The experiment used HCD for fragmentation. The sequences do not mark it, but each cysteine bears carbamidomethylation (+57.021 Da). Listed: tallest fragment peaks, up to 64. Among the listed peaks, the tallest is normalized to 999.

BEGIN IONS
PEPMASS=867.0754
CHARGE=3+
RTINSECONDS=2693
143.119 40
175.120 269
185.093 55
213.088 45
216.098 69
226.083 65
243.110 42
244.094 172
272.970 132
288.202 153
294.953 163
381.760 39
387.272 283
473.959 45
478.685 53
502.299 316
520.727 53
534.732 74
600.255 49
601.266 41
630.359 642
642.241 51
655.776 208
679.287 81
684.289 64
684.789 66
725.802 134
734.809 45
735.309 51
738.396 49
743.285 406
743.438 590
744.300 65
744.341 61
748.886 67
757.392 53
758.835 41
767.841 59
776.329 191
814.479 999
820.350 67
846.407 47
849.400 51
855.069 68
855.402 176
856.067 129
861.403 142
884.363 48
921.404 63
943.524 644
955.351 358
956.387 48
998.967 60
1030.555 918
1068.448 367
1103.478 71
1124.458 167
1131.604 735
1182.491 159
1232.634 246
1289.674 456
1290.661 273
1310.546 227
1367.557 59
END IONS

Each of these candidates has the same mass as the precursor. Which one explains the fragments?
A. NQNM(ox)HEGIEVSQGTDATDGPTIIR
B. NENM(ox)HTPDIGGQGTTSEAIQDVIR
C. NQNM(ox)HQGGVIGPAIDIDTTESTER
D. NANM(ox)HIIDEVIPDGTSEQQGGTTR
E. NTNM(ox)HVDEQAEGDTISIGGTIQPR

Chosen: B (NENM(ox)HTPDIGGQGTTSEAIQDVIR). Matched fragment ions of the b and y series: 4 for A, 24 for B, 2 for C, 1 for D and 2 for E.

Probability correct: 99%
Explained peaks: 175.120 (y1), 288.202 (y2), 387.272 (y3), 502.299 (y4), 630.359 (y5), 743.438 (y6), 814.479 (y7), 943.524 (y8), 1030.555 (y9), 1131.604 (y10), 1232.634 (y11), 1289.674 (y12), 244.094 (b2), 642.241 (b5), 743.285 (b6), 955.351 (b8), 1068.448 (b9), 534.732 (b9(2+)), 1182.491 (b11), 1310.546 (b12), 655.776 (b12(2+)), 1367.557 (b13), 684.289 (b13(2+)), 734.809 (b14(2+)), 757.392 (y15-H2O(2+)), 226.083 (b2-H2O), 725.802 (b14-H2O(2+)), 776.329 (b15-H2O(2+)), 820.350 (b16-NH3(2+)), 884.363 (b17-H2O(2+)), 216.098 (a2), 861.403 (parent-NH3(3+)), 185.093 (int(PD-CO)), 213.088 (int(PD)), 243.110 (int(GGQ)), 684.789 (b13(2+) iso1), 735.309 (b14(2+) iso1)